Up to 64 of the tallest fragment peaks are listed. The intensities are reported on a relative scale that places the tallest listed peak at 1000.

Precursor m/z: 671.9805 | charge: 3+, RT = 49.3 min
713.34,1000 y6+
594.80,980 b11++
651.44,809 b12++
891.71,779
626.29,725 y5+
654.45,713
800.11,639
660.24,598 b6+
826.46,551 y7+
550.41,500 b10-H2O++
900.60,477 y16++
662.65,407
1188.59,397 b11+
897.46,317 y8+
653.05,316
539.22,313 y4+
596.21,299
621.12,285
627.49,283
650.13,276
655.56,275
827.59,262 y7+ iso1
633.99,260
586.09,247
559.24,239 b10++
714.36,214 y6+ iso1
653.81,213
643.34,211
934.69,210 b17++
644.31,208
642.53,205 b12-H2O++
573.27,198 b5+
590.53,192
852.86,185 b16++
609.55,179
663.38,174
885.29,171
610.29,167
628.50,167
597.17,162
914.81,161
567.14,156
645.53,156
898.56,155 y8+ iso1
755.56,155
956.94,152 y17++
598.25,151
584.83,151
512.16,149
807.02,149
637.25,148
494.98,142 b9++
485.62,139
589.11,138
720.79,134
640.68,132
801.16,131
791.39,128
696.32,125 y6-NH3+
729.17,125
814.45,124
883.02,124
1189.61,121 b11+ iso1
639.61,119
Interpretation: TIQDDSINTEALSSNDYK (very high)
PTMs: none
Monoisotopic mass: 2012.9175 Da
Intensity explained: 49%
Bond coverage: 12 of 17
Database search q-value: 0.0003

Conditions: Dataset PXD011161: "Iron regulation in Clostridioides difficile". This one is from Clostridioides difficile 050-P50-2011. The sample: material: cells (cytoplasmic proteome); genotype: wild type; treatment: high iron; dose: 15 µM iron; time: exponential growth phase; medium: Clostridium difficile minimal medium (CDMM). Protease used: trypsin. Note that the data were acquired on LTQ Orbitrap Elite with CID fragmentation. Expect fragment mass errors of up to 0.5 m/z.